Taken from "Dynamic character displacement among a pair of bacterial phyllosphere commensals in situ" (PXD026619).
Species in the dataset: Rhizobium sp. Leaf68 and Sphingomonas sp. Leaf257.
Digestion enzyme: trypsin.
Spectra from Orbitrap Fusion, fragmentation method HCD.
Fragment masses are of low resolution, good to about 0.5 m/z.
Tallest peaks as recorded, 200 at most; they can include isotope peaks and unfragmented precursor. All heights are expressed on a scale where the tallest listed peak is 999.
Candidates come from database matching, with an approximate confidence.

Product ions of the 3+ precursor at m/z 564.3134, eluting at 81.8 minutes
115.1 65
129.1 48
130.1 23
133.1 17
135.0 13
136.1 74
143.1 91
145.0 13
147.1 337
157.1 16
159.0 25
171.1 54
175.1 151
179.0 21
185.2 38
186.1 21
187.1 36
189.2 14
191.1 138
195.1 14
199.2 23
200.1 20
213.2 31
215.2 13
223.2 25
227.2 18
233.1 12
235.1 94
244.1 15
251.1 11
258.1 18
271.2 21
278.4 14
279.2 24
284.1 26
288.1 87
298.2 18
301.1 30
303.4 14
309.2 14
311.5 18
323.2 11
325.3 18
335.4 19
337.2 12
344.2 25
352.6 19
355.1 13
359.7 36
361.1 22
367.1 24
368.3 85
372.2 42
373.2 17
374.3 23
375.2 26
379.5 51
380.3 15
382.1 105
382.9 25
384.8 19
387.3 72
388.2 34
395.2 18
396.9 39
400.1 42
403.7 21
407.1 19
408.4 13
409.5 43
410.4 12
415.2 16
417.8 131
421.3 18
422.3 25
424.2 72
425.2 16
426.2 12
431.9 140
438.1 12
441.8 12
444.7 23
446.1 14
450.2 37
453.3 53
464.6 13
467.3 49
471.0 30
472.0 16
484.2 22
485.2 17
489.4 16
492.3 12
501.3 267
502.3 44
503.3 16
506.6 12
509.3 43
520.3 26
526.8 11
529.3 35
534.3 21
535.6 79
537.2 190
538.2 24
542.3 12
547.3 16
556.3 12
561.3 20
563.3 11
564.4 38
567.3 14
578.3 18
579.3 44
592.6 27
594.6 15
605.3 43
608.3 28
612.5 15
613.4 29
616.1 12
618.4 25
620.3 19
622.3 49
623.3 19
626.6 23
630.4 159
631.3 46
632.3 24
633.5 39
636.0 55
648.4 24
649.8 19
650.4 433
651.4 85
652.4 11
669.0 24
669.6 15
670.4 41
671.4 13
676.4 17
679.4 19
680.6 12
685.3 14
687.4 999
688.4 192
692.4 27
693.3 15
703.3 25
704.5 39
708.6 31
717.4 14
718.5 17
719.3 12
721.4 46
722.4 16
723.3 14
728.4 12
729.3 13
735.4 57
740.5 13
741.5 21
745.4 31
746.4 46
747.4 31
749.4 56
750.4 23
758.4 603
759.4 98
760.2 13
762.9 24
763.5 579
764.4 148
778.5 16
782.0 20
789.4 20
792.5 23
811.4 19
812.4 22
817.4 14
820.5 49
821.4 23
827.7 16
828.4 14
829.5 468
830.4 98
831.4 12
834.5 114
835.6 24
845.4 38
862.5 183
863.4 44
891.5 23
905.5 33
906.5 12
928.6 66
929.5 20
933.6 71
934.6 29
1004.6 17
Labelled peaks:
175.1 → y1 +R
288.1 → y2 +I
387.3 → y3 +V
501.3 → y4 +N
630.4 → y5 +E
687.4 → y6 +G
758.4 → y7 +A
829.5 → y8 +A
928.6 → y9 +V
367.1 → b3 +DNH
424.2 → b4 +G
537.2 → b5 +L
650.4 → b6 +L
763.5 → b7 +L
382.1 → b7^2
862.5 → b8 +V
431.9 → b8^2
933.6 → b9 +A
745.4 → b7-H2O
834.5 → a8
425.2 → b4 M+1
502.3 → y4 M+1
538.2 → b5 M+1
631.3 → y5 M+1
651.4 → b6 M+1
688.4 → y6 M+1
759.4 → y7 M+1
764.4 → b7 M+1
830.4 → y8 M+1
863.4 → b8 M+1
929.5 → y9 M+1
934.6 → b9 M+1
Plausible peptides:
  DNHGLLLVAAGENVIR - confident, 99%
Elemental formula: C73H123N23O23 | Calculated mass: 1689.9162 Da | Explained intensity: 54% | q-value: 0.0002 | Observed mass: 1689.918 Da | Residues the ladder does not order: D1-H3